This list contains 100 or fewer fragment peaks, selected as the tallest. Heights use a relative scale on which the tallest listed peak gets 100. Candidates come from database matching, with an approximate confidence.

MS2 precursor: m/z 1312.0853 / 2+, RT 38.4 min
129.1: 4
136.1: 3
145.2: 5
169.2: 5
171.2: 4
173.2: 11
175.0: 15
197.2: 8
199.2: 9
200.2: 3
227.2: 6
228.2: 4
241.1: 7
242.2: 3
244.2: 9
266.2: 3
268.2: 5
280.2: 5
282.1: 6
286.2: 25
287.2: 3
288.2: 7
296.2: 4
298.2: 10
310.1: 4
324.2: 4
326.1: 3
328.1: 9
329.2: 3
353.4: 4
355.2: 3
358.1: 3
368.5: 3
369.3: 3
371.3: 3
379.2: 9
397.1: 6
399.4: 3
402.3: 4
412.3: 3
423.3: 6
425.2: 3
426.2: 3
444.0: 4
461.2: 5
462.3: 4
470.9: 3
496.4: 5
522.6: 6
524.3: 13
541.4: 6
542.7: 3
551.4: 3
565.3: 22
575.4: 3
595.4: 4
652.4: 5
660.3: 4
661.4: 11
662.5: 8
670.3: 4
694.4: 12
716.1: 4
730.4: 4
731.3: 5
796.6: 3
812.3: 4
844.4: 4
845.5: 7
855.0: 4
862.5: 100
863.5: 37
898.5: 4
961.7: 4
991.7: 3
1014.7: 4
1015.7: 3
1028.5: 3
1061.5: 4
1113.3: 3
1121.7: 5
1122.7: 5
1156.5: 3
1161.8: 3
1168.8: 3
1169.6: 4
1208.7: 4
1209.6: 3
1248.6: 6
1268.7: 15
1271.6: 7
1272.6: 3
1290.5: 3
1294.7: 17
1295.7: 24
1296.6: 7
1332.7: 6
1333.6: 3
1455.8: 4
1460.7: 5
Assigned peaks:
- y1 +R, 175.0
- y2 +L, 288.2
- y3 +N, 402.3
- y4 +Y, 565.3
- y5 +E, 694.4
- y7 +PA, 862.5
- y11, 1208.7
- y12 +S, 1295.7
- b2 +TA, 173.2
- b3 +L, 286.2
- b4 +I, 399.4
- y7-H2O, 844.4
- y7-NH3, 845.5
- b3-H2O, 268.2
- b5-NH3, 496.4
- a2, 145.2
- a4, 371.3
- a8, 730.4
- Y immonium, 136.1
- y7 isotope, 863.5
- y11 isotope, 1209.6
- y12 isotope, 1296.6
Putative IDs:
1. TALINSTGEGSHC[+57.0215]SSSGDPAEYNLR (secure)
PTMs: carbamidomethylation on C13; Molecular formula: C106H167N33O43S; Mass error: -2.1 ppm; Share of listed intensity explained: 44%; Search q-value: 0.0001; Taxon: Homo sapiens; Observed mass: 2622.156 Da

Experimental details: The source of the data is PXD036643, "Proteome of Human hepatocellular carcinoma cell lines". Species of origin: Homo sapiens. Sample details: run type: fraction series; strain: HCCLM3; material: cultured cells; health: hepatocellular carcinoma; medium: DMEM with 10% fetal bovine serum; extract: whole-cell lysate tryptic peptides, high-pH reversed-phase fractionated; fraction: 3. The proteins underwent trypsin digestion. Instrument: Q Exactive HF (fragmentation by HCD). Fragment masses are of low resolution, good to about 0.5 m/z.